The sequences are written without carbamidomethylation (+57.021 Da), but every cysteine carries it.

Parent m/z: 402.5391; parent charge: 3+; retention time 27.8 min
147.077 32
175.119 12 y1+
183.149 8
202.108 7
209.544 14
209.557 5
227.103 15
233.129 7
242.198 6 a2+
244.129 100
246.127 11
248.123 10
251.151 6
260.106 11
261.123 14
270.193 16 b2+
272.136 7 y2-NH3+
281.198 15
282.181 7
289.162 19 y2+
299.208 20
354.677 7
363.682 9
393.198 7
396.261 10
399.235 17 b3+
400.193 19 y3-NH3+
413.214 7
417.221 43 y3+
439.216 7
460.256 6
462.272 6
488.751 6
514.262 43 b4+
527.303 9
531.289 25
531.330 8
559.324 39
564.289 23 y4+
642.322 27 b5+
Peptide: RLEDQFQNR [0.99]
Monoisotopic mass: 1204.5949 Da
Mass error: +0.5 ppm
Explained intensity: 35%
Organism: Mus musculus
Order not shown by the fragments: R1-L2

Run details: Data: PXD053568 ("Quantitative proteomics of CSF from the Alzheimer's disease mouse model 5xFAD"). The sample comes from Mus musculus. The sample: material: cerebrospinal fluid. The digest was prepared with trypsin. Spectra from Q Exactive HF, fragmentation method HCD.